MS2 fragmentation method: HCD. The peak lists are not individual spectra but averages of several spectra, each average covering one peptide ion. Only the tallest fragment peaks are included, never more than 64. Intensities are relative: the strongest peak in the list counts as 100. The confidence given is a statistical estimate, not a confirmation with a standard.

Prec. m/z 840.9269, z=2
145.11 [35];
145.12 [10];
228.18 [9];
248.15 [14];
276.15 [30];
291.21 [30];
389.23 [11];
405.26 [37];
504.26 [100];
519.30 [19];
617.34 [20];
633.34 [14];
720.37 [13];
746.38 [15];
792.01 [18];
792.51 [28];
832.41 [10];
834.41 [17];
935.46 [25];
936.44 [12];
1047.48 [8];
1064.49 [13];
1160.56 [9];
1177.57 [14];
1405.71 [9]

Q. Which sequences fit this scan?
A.
  [+144.1021]-MLDLETNSNNNK[+144.1021]	near certain

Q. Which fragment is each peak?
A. b3+ = 504.26 | y2+ = 405.26 | intact tag = 145.11 | b1+ = 276.15 | y1+ = 291.21 | y7+ = 935.46 | b4+ = 617.34 | y3+ = 519.30 | y6+ = 834.41 | b5+ = 746.38 | y4+ = 633.34 | y9+ = 1177.57 | a1+ = 248.15 | y5+ = 720.37 | b2+ = 389.23 | p-NH3++ = 832.41 | y9-NH3+ = 1160.56 | y11+ = 1405.71 | y8-NH3+ = 1047.48

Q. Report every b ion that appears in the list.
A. b1, b2, b3, b4 and b5.

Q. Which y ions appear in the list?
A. y1, y2, y3, y4, y5, y6, y7, y9 and y11.

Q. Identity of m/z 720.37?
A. Peak at m/z 720.37, assigned y5+: the last 5 residues (SNNNK), charge 1+.